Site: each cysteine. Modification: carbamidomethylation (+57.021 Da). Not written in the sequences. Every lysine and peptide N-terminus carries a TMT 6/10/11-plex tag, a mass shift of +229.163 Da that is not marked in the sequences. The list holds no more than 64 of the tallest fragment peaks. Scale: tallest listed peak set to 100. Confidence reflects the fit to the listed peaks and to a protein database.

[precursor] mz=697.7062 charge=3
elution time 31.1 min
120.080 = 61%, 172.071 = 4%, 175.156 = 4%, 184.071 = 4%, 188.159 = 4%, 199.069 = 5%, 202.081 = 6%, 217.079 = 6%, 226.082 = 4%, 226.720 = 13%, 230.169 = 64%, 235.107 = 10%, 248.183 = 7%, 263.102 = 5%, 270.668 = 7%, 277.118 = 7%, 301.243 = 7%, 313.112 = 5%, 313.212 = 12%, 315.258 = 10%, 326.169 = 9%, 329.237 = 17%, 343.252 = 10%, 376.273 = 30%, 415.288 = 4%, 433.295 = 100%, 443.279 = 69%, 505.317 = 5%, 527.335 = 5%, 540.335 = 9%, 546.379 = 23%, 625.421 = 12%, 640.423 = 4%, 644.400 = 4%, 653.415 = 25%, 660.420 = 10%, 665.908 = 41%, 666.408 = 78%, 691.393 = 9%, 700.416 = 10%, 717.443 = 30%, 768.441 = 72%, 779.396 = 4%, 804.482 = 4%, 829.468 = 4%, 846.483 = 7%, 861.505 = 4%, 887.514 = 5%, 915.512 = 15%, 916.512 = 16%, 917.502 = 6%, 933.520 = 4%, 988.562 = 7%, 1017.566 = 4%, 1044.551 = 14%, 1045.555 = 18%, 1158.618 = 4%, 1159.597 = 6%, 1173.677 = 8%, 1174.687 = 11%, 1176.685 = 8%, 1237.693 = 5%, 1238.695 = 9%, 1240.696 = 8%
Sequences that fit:
- VNPIDFENSEGNLGK (99%)
Modified residues: only the fixed ones | Theoretical neutral mass: 2090.1050 Da | Precursor mass error: -3.9 ppm | Share of listed intensity explained: 67% | Bond coverage: 14 of 14 | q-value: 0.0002
Ions assigned:
mz,ion
376.273,y1
433.295,y2
546.379,y3
660.420,y4
717.443,y5
846.483,y6
933.520,y7
329.237,b1
443.279,b2
540.335,b3
653.415,b4
768.441,b5
915.512,b6
1044.551,b7
700.416,y5-NH3
301.243,a1
415.288,a2
625.421,a4
887.514,a6
172.071,internal-GN
184.071,internal-NS-H2O
199.069,internal-SE-H2O
202.081,internal-NS
217.079,internal-SE
235.107,internal-DF-CO
263.102,internal-DF
277.118,internal-FE
326.169,internal-PID
120.080,Imm-F
230.169,cleaved tag
916.512,b6 M+1
917.502,b6 M+2

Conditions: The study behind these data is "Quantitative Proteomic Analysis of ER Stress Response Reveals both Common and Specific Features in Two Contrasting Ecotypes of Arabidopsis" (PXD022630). The sample was sourced from Arabidopsis thaliana. Experimental condition: material: whole seedlings. The proteins underwent trypsin digestion. MS2 spectra: HCD, acquired on Q Exactive.